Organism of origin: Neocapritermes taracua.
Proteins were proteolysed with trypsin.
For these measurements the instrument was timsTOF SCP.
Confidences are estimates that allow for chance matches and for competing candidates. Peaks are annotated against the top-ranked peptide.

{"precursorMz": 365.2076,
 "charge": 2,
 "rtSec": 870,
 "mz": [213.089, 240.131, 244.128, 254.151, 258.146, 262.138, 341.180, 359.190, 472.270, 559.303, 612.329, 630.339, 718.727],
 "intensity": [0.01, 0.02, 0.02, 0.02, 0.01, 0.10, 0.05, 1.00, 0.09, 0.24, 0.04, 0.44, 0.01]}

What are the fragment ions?
240.131 [b3-H2O+]; 244.128 [y2-H2O+]; 258.146 [b3+]; 262.138 [y2+]; 341.180 [y3-H2O+]; 359.190 [y3+]; 472.270 [y4+]; 559.303 [y5+]; 612.329 [y6-H2O+]; 630.339 [y6+]

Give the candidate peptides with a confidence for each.
VASIPDK
Confidence in the match: 99%
Could also be: none found

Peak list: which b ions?
b3.

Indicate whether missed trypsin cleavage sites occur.
No missed sites.

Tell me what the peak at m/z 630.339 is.
The annotation at m/z 630.339 is y6+, which stands for the last 6 residues (ASIPDK), charge 1+.

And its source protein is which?
Laccase BP76 (A0A0S3AND7), residues 414 to 420.